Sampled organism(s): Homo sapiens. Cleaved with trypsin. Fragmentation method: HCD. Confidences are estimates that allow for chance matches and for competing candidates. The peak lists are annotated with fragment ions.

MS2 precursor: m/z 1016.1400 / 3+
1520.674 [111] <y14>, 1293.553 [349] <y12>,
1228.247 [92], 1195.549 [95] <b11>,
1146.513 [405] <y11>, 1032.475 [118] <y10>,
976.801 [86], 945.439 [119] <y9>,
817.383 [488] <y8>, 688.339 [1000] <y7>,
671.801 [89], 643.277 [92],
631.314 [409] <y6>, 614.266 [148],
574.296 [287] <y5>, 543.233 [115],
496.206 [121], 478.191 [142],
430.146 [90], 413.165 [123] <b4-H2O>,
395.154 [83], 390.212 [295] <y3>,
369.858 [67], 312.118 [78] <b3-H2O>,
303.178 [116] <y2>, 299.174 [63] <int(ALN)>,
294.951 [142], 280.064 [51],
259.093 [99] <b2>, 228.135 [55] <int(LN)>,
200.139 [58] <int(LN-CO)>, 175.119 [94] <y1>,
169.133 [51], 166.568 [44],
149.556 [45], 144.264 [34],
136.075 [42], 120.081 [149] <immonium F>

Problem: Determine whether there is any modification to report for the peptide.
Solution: Yes. Mods: oxidation on M17.

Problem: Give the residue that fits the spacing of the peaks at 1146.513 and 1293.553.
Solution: Delta = 147.040; match: methionine (M) with oxidation (residue mass 147.035).

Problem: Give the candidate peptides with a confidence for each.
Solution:
  EEATTFSNAMLFALNIM[Oxidation]NSQEGGPSSQR (prob. 99%)

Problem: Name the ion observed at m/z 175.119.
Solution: The identity of the m/z 175.119 peak is y1: the last residue (R), charge 1+.

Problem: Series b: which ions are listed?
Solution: b2 and b11.

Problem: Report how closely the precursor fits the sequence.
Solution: Error +5.7 ppm vs. calculated m/z 1016.1342.